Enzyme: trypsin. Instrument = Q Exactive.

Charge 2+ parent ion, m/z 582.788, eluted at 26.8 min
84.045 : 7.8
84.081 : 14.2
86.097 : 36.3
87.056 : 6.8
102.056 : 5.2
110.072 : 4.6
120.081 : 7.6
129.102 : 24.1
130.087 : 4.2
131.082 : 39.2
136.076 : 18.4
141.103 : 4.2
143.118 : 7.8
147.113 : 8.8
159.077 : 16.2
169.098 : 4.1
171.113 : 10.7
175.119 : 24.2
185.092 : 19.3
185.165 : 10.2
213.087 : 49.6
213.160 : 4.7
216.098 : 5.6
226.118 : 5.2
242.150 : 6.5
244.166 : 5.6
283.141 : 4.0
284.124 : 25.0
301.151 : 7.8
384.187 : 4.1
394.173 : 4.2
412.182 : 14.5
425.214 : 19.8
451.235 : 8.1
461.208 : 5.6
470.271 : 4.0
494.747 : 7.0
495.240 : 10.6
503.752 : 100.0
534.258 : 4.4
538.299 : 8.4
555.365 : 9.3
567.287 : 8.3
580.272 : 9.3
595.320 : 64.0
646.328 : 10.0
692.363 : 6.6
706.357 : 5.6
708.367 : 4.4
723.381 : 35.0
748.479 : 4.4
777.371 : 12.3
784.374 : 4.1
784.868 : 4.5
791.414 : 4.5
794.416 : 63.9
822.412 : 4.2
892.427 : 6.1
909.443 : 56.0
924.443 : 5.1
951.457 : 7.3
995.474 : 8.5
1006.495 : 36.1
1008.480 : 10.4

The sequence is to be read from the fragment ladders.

Precursor: m/z 582.788; charge: 2+; neutral mass: 1163.561 Da.

Reading the y ions from the C-terminus, with water plus a proton (19.018) as the start:
y1 175.119: +156.101 = R
y3 425.214: +250.095 = a gap that may be S + Y (this step gives no order)
y4 538.299: +113.085 = L/I
y5 595.320: +57.021 = G
y6 723.381: +128.061 = Q
y7 794.416: +71.035 = A
y8 909.443: +115.027 = D
y9 1006.495: +97.052 = P
How far from the last y ion to MH+? 158.07 = a gap that may be A + S, or G + T (this step gives no order)

From these steps alone: [158.07]PDAQGL[250.095]R. Any L could be I.

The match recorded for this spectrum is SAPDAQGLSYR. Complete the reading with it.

- SA: calculated 158.069, observed 158.07
- SY: calculated 250.095, observed 250.095
Total: 1163.557 Da calculated, 1163.561 Da from the precursor.

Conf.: very high, 99%
Ions assigned: {"Imm-Q-NH3": 84.045, "Imm-L/I": 86.097, "a2": 131.082, "Imm-Y": 136.076, "int(AP-CO)": 141.103, "int(GL-CO)": 143.118, "b2": 159.077, "int(AP)": 169.098, "int(GL)": 171.113, "y1": 175.119, "int(PD-CO)": 185.092, "int(PD)": 213.087, "int(APD)": 284.124, "int(PDAQ)": 412.182, "y3": 425.214, "y9-H2O^2": 494.747, "y9-NH3^2": 495.240, "y9^2": 503.752, "y4": 538.299, "y5": 595.320, "y6-NH3": 706.357, "y6": 723.381, "y7": 794.416, "y8": 909.443, "y9": 1006.495}